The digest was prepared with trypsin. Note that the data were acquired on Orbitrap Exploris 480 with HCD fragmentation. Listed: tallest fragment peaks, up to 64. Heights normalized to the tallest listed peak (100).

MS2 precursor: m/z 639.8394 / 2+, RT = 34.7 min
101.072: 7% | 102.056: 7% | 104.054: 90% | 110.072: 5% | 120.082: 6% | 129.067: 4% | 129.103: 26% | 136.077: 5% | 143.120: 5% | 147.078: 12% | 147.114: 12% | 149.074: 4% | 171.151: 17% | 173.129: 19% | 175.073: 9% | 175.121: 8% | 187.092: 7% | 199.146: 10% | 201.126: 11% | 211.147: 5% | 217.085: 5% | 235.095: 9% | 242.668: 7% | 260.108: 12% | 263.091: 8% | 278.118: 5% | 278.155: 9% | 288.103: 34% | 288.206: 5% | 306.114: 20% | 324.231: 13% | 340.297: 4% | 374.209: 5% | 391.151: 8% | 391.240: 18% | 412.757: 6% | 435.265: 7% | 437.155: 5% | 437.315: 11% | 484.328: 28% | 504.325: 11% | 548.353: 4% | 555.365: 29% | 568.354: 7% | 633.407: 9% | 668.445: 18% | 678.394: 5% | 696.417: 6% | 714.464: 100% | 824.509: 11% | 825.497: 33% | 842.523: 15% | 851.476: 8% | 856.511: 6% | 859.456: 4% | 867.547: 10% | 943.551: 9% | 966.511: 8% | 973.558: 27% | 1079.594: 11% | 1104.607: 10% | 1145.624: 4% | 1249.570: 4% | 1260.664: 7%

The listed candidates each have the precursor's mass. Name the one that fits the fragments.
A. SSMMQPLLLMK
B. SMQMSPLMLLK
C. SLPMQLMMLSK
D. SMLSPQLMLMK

A, i.e. SSMMQPLLLMK.

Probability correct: 0.99
Labelled peaks: 101.072 is Q immonium, 104.054 is M immonium, 129.103 is y1-H2O, 147.078 is a2, 147.114 is y1, 175.073 is b2, 211.147 is PL internal, 235.095 is MM-CO internal, 260.108 is MQ internal, 263.091 is MM internal, 278.118 is a3, 278.155 is y2, 288.103 is b3-H2O, 306.114 is b3, 324.231 is PLL internal, 374.209 is y3-NH3, 391.151 is MMQ internal, 391.240 is y3, 437.155 is b4, 437.315 is PLLL internal, 504.325 is y4, 568.354 is PLLLM internal, 714.464 is y6, 825.497 is y7-NH3, 842.523 is y7, 973.558 is y8, 1104.607 is y9
Likely co-fragmented peptide: VVSEIKDAMSGMLAPVIR [z=3] - 175.121 is y1, 199.146 is b2, 288.206 is y2, 484.328 is y4, 555.365 is y5, 668.445 is y6, 856.511 is y8, 943.551 is y9, 1145.624 is y11